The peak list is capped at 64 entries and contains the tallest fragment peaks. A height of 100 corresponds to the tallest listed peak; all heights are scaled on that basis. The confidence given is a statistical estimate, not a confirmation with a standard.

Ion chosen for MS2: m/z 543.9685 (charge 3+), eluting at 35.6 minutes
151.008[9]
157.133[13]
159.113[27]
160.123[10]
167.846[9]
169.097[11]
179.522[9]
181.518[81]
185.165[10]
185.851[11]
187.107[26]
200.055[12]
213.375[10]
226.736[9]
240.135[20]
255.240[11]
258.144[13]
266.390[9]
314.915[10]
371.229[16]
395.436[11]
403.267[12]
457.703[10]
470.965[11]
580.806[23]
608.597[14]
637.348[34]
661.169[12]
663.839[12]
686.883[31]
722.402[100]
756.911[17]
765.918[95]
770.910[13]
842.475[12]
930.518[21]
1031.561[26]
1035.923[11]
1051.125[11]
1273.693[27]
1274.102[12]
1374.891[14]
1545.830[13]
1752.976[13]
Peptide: VSAVLETWQNVQKK
Confidence: 0.99
Mods: none
Molecular formula: C73H120N20O22
Theoretical neutral mass: 1628.8886 Da
Precursor error: -3.0 ppm
Share of listed intensity explained: 57%
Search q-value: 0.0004
Neutral mass: 1628.884 Da
Order not fixed by the main ion series: W8-V11, Q12-K14
What each peak is: 403.267 (y3), 930.518 (y7), 1031.561 (y8), 580.806 (y9 2+), 1273.693 (y10), 637.348 (y10 2+), 686.883 (y11 2+), 722.402 (y12 2+), 765.918 (y13 2+), 187.107 (b2), 258.144 (b3), 756.911 (y13-H2O 2+), 169.097 (b2-H2O), 240.135 (b3-H2O), 159.113 (a2), 371.229 (int(SAVL))

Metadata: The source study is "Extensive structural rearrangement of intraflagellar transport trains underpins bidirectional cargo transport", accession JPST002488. The sample was prepared from Chlamydomonas reinhardtii. Conditions of this sample: strain: CC-4422 (dhc1b-3, mt+); genotype: dhc1b-3 temperature-sensitive dynein-2 heavy chain mutant; material: cilia; treatment: 34 °C for 10 hours, in situ DSSO cross-linking; medium: Tris-acetate-phosphate (TAP); extract: DSSO cross-linked peptides, size exclusion chromatography fraction; fraction: SEC C4. Peptides were generated by digestion with trypsin. The measurements were made on Orbitrap Eclipse.